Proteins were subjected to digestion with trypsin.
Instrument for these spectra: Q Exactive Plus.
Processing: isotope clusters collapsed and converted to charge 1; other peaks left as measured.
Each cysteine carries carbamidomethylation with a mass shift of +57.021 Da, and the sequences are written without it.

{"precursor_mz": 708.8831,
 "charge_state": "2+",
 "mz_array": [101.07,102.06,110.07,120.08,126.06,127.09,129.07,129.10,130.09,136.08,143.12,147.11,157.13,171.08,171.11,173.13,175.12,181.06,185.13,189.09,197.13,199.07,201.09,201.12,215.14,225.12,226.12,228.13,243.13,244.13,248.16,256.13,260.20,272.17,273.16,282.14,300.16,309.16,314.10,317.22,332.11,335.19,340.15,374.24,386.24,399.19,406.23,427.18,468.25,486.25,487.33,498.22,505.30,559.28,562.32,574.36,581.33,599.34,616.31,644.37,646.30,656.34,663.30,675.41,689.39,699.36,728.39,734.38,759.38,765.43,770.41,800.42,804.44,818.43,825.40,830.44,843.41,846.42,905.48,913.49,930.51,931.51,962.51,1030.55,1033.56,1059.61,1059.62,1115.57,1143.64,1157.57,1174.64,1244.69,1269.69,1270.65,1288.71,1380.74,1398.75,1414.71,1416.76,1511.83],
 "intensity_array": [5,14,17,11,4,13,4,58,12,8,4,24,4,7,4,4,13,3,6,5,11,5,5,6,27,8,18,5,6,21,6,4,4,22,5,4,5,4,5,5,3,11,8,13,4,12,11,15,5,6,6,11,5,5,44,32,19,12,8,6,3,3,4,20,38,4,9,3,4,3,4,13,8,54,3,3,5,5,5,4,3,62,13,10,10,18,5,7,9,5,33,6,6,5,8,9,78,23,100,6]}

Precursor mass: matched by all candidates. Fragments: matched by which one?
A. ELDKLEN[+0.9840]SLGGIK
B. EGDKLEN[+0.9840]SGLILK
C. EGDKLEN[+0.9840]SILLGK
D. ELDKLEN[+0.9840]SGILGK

Answer: A
Matched b and y ions per candidate: 19 for A, 5 for B, 4 for C and 16 for D.

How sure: 0.99
Fragment ions: 102.06 = a1, 129.10 = y1-H2O, 130.09 = y1-NH3, 147.11 = y1, 215.14 = a2, 225.12 = b2-H2O, 228.13 = internal LGG, 243.13 = b2, 260.20 = y2, 314.10 = internal EN[+0.9840]S-H2O, 317.22 = y3, 332.11 = internal EN[+0.9840]S, 340.15 = b3-H2O, 374.24 = y4, 468.25 = b4-H2O, 486.25 = b4, 487.33 = y5, 574.36 = y6, 581.33 = b5-H2O, 599.34 = b5, 644.37 = y12²⁺, 689.39 = y7, 728.39 = b6, 800.42 = y8-H2O, 818.43 = y8, 825.40 = b7-H2O, 843.41 = b7, 913.49 = y9-H2O, 931.51 = y9, 1059.61 = y10, 1157.57 = b11, 1174.64 = y11, 1270.65 = b12, 1416.76 = p